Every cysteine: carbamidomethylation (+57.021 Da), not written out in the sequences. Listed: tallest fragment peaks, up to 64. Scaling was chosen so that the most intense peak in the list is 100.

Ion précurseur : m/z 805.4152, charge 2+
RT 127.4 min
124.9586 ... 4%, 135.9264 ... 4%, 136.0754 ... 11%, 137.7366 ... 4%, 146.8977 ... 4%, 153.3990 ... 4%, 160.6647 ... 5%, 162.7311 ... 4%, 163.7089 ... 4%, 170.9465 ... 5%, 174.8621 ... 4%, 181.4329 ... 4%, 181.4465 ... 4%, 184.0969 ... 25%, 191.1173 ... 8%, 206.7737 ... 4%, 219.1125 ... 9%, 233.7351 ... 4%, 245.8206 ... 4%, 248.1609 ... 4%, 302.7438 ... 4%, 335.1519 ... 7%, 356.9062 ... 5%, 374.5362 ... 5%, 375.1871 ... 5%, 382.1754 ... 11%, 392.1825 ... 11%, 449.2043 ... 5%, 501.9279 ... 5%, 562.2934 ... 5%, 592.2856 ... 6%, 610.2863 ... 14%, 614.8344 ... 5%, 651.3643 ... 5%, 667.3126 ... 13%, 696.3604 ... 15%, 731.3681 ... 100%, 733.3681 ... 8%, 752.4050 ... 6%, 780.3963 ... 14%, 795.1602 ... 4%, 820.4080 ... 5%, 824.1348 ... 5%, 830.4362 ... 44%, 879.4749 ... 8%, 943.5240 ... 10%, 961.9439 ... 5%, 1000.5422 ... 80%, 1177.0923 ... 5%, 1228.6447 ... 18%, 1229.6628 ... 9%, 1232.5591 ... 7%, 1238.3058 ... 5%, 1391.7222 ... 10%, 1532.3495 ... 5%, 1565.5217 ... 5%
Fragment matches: 136.0754 [Imm-Y], 191.1173 [a2], 219.1125 [b2], 335.1519 [y2], 382.1754 [b3], 392.1825 [int YK(succ)], 449.2043 [int YK(succ)G], 592.2856 [b4-H2O], 610.2863 [b4], 614.8344 [y9^2], 667.3126 [b5], 696.3604 [y10^2], 731.3681 [y5], 752.4050 [a6], 780.3963 [b6], 830.4362 [y6], 879.4749 [b7], 943.5240 [y7], 1000.5422 [y8], 1228.6447 [y9], 1391.7222 [y10]
Best match: AFYK(succ)GIVPLWCR, 0.99
PTMs: succinylation on K4
Calculated monoisotopic mass: 1608.8123 Da
Source protein: Mitochondrial phosphate carrier protein 2 (PIC2, P40035)
Position in protein: 164-175

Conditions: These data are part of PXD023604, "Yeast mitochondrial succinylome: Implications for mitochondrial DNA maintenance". Source species: Saccharomyces cerevisiae. The sample: material: mitochondria (mitoplasts); genotype: wild type; extract: anti-succinyllysine enrichment. Peptides were produced with trypsin as the protease. The measurements used LTQ Orbitrap Elite as the mass spectrometer and HCD for fragmentation.